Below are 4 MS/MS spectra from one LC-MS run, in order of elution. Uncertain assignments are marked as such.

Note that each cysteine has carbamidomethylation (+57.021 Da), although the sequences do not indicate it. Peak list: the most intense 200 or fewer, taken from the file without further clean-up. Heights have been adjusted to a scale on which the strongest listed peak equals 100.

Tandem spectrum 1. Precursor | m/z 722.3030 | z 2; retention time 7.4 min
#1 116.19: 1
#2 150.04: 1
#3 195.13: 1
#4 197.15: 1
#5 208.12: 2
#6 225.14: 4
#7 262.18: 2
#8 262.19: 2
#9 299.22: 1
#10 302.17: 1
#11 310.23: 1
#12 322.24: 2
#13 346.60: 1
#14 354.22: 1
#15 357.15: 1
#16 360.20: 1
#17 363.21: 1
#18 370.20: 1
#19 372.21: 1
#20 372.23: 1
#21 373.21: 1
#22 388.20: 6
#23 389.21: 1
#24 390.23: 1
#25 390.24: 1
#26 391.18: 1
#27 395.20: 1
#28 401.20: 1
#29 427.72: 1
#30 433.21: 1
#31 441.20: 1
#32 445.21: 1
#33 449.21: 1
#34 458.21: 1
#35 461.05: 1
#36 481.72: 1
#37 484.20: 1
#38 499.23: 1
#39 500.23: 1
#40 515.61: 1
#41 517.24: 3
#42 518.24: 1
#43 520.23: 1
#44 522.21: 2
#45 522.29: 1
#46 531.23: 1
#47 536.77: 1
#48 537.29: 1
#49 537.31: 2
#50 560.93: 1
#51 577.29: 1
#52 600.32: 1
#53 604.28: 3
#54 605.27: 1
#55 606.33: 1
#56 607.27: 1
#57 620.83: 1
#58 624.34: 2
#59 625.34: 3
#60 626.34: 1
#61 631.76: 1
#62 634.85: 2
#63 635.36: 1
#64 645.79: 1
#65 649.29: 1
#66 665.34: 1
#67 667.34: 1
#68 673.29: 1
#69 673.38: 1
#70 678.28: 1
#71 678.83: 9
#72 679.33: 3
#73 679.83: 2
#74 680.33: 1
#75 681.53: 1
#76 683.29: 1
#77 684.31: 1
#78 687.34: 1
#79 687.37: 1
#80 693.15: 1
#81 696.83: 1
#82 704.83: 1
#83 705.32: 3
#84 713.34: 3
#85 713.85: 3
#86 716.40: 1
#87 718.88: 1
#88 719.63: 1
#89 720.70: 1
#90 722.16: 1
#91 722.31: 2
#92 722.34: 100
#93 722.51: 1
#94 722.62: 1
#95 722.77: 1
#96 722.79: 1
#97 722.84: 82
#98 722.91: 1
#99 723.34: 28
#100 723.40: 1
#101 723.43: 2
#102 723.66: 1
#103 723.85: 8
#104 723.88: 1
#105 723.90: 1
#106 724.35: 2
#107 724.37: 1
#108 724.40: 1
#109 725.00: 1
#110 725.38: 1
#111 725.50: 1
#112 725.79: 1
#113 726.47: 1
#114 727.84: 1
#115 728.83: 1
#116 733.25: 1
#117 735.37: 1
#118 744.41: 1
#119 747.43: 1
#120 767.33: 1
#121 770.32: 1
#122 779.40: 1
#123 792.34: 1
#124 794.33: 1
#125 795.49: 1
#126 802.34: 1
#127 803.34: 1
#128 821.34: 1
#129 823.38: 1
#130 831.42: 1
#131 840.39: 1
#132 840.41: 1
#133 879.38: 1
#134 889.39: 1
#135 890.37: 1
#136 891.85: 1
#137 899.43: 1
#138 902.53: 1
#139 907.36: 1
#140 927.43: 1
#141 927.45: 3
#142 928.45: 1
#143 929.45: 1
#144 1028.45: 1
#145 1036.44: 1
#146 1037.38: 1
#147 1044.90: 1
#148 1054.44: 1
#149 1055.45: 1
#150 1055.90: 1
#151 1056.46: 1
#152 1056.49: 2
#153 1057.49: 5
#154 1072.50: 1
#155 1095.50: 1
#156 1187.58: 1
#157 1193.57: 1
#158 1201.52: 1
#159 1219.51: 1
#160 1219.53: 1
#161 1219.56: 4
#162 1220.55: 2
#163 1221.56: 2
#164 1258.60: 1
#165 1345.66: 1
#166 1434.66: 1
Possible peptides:
1. SHYESSESFQDK [0.99]
Annotated peaks: a2 = 197.15, b2 = 225.14, y2 = 262.19, a3 = 360.20, b3-H2O = 370.20, y3-H2O = 372.23, y3-NH3 = 373.21, b3 = 388.20, b3 iso1 = 389.21, y3 = 390.24, b4-H2O = 499.23, b4 = 517.24, b4 iso1 = 518.24, y4 = 537.31, b5 = 604.28, b5 iso1 = 605.27, y5-H2O = 606.33, y5-NH3 = 607.27, y5 = 624.34, b6-H2O = 673.38, y11^2 = 678.83, precursor-H2O^2 = 713.34, y6-H2O = 735.37, a7 = 792.34, b7-H2O = 802.34, y7-NH3 = 823.38, y7 = 840.41, a8 = 879.38, b8-H2O = 889.39, b8-H2O iso1 = 890.37, b8 = 907.36, y8 = 927.45, y8 iso1 = 928.45, b9-H2O = 1036.44, b9-H2O iso1 = 1037.38, b9 = 1054.44, y9 = 1056.49, y10-H2O = 1201.52, y10 = 1219.56, y10 iso1 = 1220.55

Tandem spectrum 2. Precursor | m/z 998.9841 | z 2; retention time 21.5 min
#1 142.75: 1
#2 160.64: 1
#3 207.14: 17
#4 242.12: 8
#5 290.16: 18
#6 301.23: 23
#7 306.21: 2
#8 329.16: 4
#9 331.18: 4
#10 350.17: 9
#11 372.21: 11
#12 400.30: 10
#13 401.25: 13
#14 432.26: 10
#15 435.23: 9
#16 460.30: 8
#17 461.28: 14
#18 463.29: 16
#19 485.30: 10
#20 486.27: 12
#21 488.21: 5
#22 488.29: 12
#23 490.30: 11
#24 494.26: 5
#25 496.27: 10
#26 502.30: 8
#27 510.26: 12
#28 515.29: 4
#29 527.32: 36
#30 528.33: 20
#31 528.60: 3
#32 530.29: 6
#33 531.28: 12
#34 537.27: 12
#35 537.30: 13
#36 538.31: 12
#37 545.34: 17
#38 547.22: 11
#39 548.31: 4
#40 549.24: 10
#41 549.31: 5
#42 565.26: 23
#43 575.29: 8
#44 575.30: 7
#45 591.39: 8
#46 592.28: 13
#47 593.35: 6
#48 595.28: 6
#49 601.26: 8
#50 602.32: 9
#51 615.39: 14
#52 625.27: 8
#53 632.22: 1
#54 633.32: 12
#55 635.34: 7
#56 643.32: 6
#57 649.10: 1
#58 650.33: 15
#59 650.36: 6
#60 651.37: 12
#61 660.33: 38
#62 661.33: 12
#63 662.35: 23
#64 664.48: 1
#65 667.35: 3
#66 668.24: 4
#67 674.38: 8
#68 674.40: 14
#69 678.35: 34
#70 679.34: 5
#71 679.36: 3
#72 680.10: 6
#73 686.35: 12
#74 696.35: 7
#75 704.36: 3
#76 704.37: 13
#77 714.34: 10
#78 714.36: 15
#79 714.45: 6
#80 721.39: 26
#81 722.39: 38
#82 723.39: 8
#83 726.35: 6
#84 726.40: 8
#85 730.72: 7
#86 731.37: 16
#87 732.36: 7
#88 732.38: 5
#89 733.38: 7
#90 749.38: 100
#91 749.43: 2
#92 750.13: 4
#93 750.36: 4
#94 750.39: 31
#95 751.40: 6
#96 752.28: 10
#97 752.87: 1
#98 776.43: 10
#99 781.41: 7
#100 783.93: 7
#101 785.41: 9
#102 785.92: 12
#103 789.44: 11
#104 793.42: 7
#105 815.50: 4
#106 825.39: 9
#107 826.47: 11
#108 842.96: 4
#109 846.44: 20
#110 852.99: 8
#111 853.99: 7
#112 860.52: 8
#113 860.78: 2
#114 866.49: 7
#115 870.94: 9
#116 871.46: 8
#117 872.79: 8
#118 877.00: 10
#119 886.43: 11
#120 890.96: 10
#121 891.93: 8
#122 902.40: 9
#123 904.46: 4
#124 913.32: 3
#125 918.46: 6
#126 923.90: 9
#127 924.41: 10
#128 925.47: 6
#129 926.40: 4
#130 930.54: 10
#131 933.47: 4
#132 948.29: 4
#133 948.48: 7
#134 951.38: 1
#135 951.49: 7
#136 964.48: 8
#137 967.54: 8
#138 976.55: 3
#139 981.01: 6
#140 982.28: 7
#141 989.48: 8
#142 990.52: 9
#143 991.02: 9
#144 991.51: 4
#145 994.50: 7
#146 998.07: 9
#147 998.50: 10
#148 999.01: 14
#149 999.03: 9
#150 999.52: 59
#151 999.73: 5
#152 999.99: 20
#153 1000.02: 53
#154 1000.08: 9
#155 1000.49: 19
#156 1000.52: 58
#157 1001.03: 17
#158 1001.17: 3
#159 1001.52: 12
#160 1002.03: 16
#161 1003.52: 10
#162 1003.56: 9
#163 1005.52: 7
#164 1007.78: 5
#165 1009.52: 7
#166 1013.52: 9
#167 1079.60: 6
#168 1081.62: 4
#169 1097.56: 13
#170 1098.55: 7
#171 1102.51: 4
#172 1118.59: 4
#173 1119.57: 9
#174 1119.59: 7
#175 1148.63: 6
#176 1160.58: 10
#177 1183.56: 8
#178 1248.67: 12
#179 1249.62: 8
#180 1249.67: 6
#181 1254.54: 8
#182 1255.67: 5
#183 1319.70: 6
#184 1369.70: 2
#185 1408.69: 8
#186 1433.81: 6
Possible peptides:
1. SNSFELAPSIYNFPEPGK [0.90]
Annotated peaks: y3 = 301.23, y5-NH3 = 510.26, y5 = 527.32, a5 = 537.30, b5-H2O = 547.22, b5 = 565.26, a6 = 650.33, b6-H2O or y12^2 = 660.33, y6 = 674.40, b6 = 678.35, b6 iso1 = 679.34, a7 = 721.39, b7-H2O = 731.37, b7 = 749.38, b8 = 846.44, y8 = 951.49, y11 = 1248.67, y11 iso1 = 1249.62, y12 = 1319.70

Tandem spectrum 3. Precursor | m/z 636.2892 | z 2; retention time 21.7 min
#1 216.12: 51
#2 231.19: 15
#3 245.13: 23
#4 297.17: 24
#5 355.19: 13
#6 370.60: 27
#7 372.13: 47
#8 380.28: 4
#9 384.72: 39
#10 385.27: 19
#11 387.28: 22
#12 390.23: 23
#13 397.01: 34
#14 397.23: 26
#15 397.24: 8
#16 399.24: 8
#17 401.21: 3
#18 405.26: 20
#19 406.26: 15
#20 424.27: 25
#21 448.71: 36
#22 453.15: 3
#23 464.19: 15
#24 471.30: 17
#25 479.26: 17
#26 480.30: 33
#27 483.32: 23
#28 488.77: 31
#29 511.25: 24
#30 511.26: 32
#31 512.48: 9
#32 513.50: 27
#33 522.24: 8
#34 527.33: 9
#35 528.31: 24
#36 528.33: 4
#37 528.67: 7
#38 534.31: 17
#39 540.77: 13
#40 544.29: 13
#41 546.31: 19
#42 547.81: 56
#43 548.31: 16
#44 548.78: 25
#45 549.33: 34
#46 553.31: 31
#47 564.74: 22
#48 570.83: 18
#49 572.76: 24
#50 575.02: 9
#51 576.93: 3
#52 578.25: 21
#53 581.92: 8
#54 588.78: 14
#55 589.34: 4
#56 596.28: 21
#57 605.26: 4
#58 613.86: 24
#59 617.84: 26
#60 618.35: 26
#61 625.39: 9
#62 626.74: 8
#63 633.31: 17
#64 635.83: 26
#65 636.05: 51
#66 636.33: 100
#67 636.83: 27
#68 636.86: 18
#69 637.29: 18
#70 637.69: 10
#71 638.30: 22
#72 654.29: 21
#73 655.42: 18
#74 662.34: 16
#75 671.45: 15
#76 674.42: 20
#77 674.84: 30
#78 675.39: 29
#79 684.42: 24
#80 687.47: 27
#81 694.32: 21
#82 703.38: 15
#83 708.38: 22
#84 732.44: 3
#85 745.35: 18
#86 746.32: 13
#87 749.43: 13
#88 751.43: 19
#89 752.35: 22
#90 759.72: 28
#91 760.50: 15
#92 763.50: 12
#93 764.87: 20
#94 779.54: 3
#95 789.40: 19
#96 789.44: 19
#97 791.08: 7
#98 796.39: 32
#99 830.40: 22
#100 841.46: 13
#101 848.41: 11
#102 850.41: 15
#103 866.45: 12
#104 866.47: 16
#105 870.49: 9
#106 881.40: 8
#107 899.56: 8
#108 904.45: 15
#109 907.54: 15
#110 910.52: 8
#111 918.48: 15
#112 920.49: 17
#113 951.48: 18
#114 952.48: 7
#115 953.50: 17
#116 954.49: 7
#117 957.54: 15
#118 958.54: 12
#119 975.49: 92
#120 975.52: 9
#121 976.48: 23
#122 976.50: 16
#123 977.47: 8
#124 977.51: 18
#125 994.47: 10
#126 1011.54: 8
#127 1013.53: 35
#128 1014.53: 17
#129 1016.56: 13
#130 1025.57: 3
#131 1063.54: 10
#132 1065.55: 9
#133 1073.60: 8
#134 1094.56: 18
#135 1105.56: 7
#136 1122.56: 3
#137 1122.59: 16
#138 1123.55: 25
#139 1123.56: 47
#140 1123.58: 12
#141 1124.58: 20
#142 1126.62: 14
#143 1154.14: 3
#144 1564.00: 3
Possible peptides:
1. KPPGFFDEGFM [0.90]
Annotated peaks: y2 = 297.17, b4 = 380.28, y4 = 483.32, b5 = 527.33, b6 = 674.42, y6 = 745.35, b7 = 789.40, b8 = 918.48, b9-H2O = 957.54, b9-H2O iso1 = 958.54, b9 = 975.49, b10-NH3 = 1105.56, b10 = 1122.59

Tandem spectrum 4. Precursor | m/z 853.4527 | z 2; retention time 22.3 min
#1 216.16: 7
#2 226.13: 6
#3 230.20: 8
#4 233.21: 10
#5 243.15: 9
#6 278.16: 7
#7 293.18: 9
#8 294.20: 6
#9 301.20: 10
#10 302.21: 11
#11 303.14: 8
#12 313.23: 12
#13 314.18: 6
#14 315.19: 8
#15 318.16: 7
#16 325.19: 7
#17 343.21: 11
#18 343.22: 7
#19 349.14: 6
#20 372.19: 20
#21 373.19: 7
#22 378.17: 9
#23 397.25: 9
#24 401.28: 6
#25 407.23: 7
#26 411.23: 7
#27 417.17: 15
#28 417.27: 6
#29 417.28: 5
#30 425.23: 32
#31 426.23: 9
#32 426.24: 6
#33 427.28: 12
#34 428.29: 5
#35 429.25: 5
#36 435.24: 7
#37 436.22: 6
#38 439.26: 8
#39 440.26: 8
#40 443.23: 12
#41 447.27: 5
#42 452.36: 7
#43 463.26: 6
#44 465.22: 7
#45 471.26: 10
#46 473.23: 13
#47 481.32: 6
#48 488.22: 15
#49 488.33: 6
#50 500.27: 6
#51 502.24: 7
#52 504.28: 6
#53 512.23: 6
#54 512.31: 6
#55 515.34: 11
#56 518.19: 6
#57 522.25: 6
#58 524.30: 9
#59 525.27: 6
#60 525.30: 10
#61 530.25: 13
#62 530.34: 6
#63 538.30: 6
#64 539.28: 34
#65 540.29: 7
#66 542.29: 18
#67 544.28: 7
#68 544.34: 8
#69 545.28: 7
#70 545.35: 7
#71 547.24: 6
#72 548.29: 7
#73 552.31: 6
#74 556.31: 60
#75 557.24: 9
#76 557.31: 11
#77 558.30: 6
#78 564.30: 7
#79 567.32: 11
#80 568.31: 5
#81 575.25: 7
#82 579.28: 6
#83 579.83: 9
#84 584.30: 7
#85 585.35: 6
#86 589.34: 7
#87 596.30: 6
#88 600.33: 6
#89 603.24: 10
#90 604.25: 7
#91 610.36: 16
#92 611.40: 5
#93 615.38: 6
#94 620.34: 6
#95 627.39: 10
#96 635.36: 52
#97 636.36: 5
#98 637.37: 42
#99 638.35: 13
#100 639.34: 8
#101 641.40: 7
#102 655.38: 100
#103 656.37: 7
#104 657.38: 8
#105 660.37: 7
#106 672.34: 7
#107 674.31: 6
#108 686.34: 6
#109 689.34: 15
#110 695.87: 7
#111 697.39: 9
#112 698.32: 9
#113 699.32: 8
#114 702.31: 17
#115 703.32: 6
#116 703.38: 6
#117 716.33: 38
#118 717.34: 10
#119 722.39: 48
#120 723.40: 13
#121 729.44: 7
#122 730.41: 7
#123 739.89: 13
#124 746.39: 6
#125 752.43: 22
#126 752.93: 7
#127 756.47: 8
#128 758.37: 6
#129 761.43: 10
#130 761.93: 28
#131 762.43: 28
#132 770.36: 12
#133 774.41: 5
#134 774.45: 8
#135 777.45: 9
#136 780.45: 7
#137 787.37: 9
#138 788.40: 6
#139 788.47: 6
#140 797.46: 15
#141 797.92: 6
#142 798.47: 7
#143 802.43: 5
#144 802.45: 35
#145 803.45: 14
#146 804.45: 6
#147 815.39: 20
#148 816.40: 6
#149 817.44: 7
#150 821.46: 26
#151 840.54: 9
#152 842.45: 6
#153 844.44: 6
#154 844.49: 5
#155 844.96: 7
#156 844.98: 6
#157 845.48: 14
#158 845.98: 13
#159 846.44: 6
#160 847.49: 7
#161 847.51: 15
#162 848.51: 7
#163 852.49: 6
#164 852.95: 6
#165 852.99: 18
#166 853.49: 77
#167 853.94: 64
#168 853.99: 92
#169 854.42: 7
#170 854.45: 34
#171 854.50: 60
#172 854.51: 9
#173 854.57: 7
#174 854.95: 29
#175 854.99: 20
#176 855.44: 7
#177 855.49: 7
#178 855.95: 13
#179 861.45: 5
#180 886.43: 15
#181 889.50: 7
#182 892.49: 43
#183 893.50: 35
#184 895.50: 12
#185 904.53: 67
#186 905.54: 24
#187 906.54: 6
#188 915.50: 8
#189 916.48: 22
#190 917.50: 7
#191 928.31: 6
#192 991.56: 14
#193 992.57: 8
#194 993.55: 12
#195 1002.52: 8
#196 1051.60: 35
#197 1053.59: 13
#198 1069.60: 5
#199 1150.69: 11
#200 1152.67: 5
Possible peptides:
1. IAQNEVFGPILVMM(ox)K [0.50]
2. IAQNEVFGPILVM(ox)MK [0.45]
Localization is not certain.
Annotated peaks for the first candidate: y2 = 294.20, b3 = 313.23, y3-H2O = 407.23, y3 = 425.23, y3 iso1 = 426.23, b4 = 427.28, y4 = 524.30, b5-H2O = 538.30, b5-NH3 = 539.28, b5-NH3 iso1 = 540.29, b5 = 556.31, b5 iso1 = 557.24, y5-NH3 = 620.34, a6 = 627.39, y5 = 637.37, b6 = 655.38, b6 iso1 = 656.37, y12^2 = 697.39, y13^2 = 761.43, b7 = 802.45, b7 iso1 = 803.45, b8-NH3 = 842.45, y7 = 847.51, y7 iso1 = 848.51, y8 = 904.53, y8 iso1 = 905.54, y9 = 1051.60, b10 = 1069.60, y10 = 1150.69

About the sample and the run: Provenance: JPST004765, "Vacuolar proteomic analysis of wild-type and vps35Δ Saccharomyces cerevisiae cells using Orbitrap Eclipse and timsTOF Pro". Derived from Saccharomyces cerevisiae. Vacuoles isolated from stationary-phase yeast cells; label-free LC-MS/MS acquired on Orbitrap Eclipse and timsTOF Pro for cross-validation. Sample details: strain: BY4741; material: isolated vacuoles; genotype: vps35 deletion; time: stationary phase. The protease used was trypsin. MS2 resolution: low (0.5 m/z tolerance).